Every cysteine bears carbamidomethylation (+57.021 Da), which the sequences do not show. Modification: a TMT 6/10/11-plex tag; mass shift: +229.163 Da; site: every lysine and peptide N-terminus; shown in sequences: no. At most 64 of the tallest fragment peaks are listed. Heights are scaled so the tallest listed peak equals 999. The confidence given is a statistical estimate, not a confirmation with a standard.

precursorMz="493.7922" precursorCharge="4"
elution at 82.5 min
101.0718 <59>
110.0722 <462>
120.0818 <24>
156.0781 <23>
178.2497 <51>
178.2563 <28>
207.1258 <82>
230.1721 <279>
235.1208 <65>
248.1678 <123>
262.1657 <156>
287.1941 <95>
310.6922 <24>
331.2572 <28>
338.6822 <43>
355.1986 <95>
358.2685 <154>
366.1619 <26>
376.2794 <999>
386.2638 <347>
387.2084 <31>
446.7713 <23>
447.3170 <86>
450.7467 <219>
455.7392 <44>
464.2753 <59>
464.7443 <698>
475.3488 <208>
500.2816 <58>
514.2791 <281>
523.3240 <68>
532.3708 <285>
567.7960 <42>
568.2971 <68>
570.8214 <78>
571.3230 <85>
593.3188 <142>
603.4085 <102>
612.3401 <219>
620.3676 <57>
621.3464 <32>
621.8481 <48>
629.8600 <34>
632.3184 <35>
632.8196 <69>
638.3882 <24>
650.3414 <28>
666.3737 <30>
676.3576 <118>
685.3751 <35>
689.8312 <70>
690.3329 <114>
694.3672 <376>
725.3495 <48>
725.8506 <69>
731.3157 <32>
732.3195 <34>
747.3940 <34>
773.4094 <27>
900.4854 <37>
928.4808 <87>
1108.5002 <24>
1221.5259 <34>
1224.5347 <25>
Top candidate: SFETPHVLTQAGVK
Posterior probability: 99%
Modifications: only the fixed ones | Chemical formula: C84[13C]8H148N20[15N]2O25 | Precursor error: +10.2 ppm | Matched intensity: 68% | Cleavages seen: 11 of 13 | Observed mass: 1971.140 Da | Order not fixed by the main ion series: S1-F2, P5-H6
Interpreted peaks:
* 376.28 = y1
* 475.35 = y2
* 532.37 = y3
* 603.41 = y4
* 464.28 = b2
* 593.32 = b3
* 694.37 = b4
* 928.48 = b6
* 464.74 = b6++
* 514.28 = b7++
* 570.82 = b8++
* 621.35 = b9++
* 685.38 = b10++
* 358.27 = y1-H2O
* 676.36 = b4-H2O
* 773.41 = b5-H2O
* 455.74 = b6-H2O++
* 612.34 = b9-H2O++
* 666.37 = a4
* 900.49 = a6
* 207.13 = int(PH-CO)
* 235.12 = int(PH)
* 101.07 = imm Q
* 110.07 = imm H
* 120.08 = imm F
* 230.17 = whole tag
* 571.32 = b8++ 13C
* 621.85 = b9++ 13C

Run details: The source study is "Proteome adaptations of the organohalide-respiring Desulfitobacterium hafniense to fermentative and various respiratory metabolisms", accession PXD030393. The sample was prepared from Desulfitobacterium hafniense DCB-2. Experimental condition: strain: DCB-2; material: cells; extract: OFF-Gel peptide fraction; fraction: 09. The enzyme used for digestion was trypsin. Recorded with HCD fragmentation (instrument: Orbitrap Fusion Lumos).